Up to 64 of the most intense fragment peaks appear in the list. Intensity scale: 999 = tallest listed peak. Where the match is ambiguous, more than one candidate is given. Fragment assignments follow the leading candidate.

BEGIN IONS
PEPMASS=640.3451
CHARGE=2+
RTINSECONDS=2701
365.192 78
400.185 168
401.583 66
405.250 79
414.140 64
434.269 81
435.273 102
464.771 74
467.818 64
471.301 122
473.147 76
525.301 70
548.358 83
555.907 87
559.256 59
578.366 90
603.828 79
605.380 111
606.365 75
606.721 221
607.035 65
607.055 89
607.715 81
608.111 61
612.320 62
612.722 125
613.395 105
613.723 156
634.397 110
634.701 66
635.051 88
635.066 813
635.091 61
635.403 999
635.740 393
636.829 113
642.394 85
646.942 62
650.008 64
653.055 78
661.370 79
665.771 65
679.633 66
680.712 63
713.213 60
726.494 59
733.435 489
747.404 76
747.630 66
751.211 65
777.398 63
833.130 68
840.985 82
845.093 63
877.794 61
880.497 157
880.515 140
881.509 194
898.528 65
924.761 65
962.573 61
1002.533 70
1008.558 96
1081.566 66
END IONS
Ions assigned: 435.273 -> y3 +RFL, 548.358 -> y4 +I, 605.380 -> y5 +G, 733.435 -> y7 +GA, 1008.558 -> y9 +QF, 400.185 -> b4
ID: DGVQFGAGIRFL (confidence 99%)
Mods: none; Precursor error: +2.8 ppm; Backbone bonds with an ion: 6 of 11; Source protein: Sorting and assembly machinery component 50 homolog (Samm50, Q8BGH2); Location: 458-469; Measured neutral mass: 1278.676 Da; Order not shown by the fragments: D1-V3, G6-A7, R10-L12

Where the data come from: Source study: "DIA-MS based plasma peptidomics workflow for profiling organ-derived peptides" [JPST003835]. The sample was sourced from Mus musculus. Recorded for this sample: material: liver; extract: endogenous peptide extract. No protease was added before measurement. Measured on timsTOF HT.